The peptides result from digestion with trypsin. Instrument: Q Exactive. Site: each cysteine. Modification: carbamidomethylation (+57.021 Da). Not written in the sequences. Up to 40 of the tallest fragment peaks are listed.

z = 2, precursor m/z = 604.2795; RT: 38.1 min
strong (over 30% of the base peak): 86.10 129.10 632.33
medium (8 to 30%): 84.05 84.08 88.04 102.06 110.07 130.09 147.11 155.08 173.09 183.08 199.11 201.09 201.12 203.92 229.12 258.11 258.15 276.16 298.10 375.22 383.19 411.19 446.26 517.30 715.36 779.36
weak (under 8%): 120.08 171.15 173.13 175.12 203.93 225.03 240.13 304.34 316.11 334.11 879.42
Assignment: EADLM(ox)DAAVEK 99%
Chemical formula: C49H82N12O21S; Calculated monoisotopic mass: 1206.5438 Da; Share of listed intensity explained: 79%; Bonds covered: 9 of 10; Residues the ladder does not order: E1-A2
Peak assignments:
147.11 y1 +K
276.16 y2 +E
375.22 y3 +V
446.26 y4 +A
517.30 y5 +A
632.33 y6 +D
779.36 y7 +M(ox)
201.09 b2 +EA
316.11 b3 +D
129.10 y1-H2O
130.09 y1-NH3
258.15 y2-H2O
715.36 y7-CH4SO
183.08 b2-H2O
298.10 b3-H2O
411.19 b4-H2O
102.06 a1
173.09 a2
201.12 int. DL-CO
229.12 int. DL
258.11 int. DAA
334.11 int. M(ox)DA
84.05 Imm-E-H2O
84.08 Imm-K-NH3
86.10 Imm-L/I
88.04 Imm-D